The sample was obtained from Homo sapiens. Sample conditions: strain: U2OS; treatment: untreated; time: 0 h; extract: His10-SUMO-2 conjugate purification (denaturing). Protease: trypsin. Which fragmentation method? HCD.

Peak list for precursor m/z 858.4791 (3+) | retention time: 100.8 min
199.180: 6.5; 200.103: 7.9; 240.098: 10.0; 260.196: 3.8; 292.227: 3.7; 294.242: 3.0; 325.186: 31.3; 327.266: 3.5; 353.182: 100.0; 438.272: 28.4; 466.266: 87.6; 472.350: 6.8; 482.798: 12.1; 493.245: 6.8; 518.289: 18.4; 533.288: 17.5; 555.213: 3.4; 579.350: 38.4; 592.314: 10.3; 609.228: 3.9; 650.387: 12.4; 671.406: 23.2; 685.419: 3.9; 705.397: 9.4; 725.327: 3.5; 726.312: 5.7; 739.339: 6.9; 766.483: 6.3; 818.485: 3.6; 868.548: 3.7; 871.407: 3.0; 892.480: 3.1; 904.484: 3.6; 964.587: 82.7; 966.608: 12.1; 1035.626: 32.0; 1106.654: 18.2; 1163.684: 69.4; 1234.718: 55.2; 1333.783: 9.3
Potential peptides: {"QQIILANQDGGTVAGAAPTFFVILK with an M+1 precursor": "85%", "Q[+0.9840]QIILANQDGGTVAGAAPTFFVILK": "5%"}
The extra dalton could be deamidation or an isotope peak.
Mods: none | Intensity explained: 75% | Bond coverage: 9 of 24 | Species: Homo sapiens | Observed mass: 2572.415 Da (M+1 peak)
Assigned peaks (first sequence): 260.196 = y2; 472.350 = y4; 766.483 = y6; 964.587 = y8; 482.798 = y8++; 1035.626 = y9; 1106.654 = y10; 1163.684 = y11; 1234.718 = y12; 1333.783 = y13; 240.098 = b2-NH3; 353.182 = b3-NH3; 466.266 = b4-NH3; 579.350 = b5-NH3; 650.387 = b6-NH3; 892.480 = b8-NH3; 200.103 = int. AGA; 493.245 = int. PTFF; 592.314 = int. PTFFV; 705.397 = int. PTFFVI